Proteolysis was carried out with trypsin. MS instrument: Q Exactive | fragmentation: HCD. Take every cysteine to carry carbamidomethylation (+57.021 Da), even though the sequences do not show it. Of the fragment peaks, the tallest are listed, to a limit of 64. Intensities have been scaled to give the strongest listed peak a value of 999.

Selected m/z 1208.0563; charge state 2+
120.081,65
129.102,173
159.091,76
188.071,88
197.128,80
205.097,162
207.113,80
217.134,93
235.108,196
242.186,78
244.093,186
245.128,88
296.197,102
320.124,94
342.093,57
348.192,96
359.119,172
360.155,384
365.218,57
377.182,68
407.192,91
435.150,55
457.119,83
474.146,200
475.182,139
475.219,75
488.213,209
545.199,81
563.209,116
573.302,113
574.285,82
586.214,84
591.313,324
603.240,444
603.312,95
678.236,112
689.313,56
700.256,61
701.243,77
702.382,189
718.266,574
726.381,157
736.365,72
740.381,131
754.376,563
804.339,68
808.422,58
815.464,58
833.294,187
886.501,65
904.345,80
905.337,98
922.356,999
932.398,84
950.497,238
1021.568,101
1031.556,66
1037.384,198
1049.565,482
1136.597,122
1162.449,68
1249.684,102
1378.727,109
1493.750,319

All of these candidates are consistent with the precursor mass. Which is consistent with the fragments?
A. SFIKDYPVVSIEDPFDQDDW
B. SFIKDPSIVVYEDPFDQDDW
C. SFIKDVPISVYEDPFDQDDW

Candidate A.

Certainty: almost certain
Peak assignments: immonium F at 120.08, immonium W at 159.09, int PV at 197.13, y1 at 205.10, a2 at 207.11, int PF-28 at 217.13, b2 at 235.11, int IK at 242.19, int DQ at 244.09, int PF at 245.13, int PVV at 296.20, y2 at 320.12, b3 at 348.19, int DQD at 359.12, int DPF at 360.16, int KDY at 407.19, y3 at 435.15, int DQDD at 474.15, int DPFD at 475.18, int DYPV at 475.22, int PFDQ at 488.21, y4-18 at 545.20, y4 at 563.21, b5-18 at 573.30, b5-17 at 574.29, b5 at 591.31, int PFDQD at 603.24, y5 at 678.24, int PFDQDD at 718.27, a6 at 726.38, b6-18 at 736.37, b6 at 754.38, y7-18 at 904.35, y7-17 at 905.34, y7 at 922.36, b8 at 950.50, a9 at 1021.57, b9-18 at 1031.56, y8 at 1037.38, b9 at 1049.57, b10 at 1136.60, b11 at 1249.68, b12 at 1378.73, b13 at 1493.75